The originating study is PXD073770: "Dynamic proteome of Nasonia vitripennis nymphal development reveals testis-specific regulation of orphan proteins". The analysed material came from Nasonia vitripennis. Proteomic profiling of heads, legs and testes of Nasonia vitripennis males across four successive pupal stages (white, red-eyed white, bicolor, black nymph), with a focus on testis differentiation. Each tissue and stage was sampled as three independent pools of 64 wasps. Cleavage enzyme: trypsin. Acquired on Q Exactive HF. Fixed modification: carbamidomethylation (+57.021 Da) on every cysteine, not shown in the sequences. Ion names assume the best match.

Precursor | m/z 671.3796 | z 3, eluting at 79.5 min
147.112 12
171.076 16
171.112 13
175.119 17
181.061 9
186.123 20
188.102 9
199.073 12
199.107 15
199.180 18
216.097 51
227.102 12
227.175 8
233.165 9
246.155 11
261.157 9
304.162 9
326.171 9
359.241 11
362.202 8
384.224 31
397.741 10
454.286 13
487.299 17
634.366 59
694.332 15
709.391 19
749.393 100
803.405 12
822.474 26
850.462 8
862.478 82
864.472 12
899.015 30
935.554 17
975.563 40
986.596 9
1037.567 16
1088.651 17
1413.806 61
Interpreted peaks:
175.12 y1
246.16 y2
359.24 y3
487.30 y4
634.37 y5
749.39 y6
862.48 y7
975.56 y8
1088.65 y9
1413.81 y12
899.02 y16++
216.10 b2
1037.57 b10
199.07 b2-NH3
188.10 a2
171.11 internal-PT-CO
186.12 internal-GK
199.11 internal-PT
199.18 internal-LL-CO
227.10 internal-PE
227.18 internal-LL
326.17 internal-PEV
384.22 internal-PTGK
Interpretation: TNPTGKPEVLLLDFQLAR
Confidence: confident, 99%
PTMs: none; Formula: C91H150N24O27; Theoretical neutral mass: 2011.1102 Da; Error: +3.3 ppm; Intensity explained: 75%; Cleavages seen: 11 of 17; From protein: CHK kinase-like domain-containing protein (100119601, A0A7M7G5C2); Protein's organism: Nasonia vitripennis; Observed mass: 2011.117 Da